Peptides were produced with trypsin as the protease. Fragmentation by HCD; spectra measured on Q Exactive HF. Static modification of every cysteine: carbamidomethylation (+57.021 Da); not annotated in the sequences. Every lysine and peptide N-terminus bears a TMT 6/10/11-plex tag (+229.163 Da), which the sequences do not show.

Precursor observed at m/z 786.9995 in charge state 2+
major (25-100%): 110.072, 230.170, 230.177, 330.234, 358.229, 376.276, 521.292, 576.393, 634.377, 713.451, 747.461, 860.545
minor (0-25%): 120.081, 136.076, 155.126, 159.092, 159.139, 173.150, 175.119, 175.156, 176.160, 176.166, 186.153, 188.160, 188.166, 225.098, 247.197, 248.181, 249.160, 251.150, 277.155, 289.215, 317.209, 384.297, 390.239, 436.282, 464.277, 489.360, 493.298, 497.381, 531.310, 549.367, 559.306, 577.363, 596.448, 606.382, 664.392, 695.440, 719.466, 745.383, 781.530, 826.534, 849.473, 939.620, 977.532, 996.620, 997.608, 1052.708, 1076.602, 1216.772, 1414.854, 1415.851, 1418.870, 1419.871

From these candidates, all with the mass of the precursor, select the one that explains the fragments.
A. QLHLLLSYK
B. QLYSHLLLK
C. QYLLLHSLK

QYLLLHSLK, listed as C. Count of matched b and y ions: 2 for A, 5 for B and 13 for C.

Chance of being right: 99%
Identified fragments: y1 at 376.28, y2 at 489.36, y3 at 576.39, y4 at 713.45, y5 at 826.53, y6 at 939.62, y7 at 1052.71, b1 at 358.23, b2 at 521.29, b3 at 634.38, b4 at 747.46, b5 at 860.55, b6 at 997.61, y4-18 at 695.44, a1 at 330.23, a2 at 493.30, a3 at 606.38, a4 at 719.47, internal HS at 225.10, internal YL-28 at 249.16, internal LH at 251.15, internal YL at 277.16, internal YLL at 390.24, imm(H) at 110.07, imm(Y) at 136.08, intact tag at 230.17